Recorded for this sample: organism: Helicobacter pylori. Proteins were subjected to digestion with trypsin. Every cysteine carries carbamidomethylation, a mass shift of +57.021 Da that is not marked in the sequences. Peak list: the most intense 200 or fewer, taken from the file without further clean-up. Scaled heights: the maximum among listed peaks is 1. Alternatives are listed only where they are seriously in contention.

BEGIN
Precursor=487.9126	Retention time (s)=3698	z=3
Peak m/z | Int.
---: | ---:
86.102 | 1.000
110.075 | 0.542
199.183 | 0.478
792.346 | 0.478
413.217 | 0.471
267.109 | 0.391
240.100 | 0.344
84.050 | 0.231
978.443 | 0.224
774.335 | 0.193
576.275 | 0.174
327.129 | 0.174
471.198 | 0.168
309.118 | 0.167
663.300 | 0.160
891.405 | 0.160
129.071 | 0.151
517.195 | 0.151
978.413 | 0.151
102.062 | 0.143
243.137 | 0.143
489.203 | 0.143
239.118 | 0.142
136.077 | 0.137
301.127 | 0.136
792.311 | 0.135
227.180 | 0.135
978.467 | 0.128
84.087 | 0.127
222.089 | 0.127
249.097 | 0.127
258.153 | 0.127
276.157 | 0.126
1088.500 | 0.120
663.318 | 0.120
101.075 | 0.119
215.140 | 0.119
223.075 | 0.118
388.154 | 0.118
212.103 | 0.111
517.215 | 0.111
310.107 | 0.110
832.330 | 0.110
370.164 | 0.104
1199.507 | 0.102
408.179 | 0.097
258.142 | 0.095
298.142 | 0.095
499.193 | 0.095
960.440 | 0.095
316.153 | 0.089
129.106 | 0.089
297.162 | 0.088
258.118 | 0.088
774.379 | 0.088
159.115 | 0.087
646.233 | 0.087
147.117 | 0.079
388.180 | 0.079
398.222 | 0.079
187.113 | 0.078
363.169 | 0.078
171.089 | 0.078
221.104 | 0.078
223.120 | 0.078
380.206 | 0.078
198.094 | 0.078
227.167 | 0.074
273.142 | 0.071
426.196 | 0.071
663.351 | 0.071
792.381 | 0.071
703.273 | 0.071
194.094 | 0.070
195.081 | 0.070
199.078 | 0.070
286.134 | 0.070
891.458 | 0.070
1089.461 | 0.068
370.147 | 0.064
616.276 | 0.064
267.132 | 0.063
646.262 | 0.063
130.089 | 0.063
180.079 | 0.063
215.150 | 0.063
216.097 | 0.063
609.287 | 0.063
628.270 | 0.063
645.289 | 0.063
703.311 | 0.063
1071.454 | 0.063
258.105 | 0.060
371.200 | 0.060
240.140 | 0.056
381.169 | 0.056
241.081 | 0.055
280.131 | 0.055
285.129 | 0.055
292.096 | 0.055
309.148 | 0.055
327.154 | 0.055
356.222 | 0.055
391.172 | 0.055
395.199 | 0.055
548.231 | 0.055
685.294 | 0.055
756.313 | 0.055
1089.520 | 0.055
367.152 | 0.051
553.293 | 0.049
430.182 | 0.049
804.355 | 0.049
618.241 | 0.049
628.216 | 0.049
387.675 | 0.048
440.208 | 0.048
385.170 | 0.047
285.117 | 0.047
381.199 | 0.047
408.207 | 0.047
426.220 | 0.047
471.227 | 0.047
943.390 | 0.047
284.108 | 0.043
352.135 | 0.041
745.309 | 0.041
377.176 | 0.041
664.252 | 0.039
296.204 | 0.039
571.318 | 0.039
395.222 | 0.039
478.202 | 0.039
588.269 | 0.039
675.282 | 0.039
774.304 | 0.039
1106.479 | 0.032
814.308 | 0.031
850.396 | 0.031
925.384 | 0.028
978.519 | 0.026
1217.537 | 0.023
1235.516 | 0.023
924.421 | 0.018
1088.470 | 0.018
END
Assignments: immonium Y = 136.077, a2 = 199.183, y2-H2O = 258.142, y2 = 276.157, y4-NH3(2+) = 280.131, b3 = 356.222, y6-H2O(2+) = 387.675, y3-H2O = 395.199, y3 = 413.217, b5-H2O = 553.293, y4 = 576.275, y10-H2O(2+) = 609.287, y5-H2O = 645.289, y5 = 663.318, y6-H2O = 774.335, y6 = 792.346, y7 = 891.405, y8-H2O = 960.440, y8 = 978.443, y9-H2O = 1088.500, y9-NH3 = 1089.461, y10-H2O = 1217.537
Candidate: LLEQSVESYHEK (99%)
PTMs: none
Molecular formula: C64H100N16O23
Calculated monoisotopic mass: 1460.7147 Da
Error: +0.9 ppm
Explained intensity: 22%
Backbone bonds with an ion: 8 of 11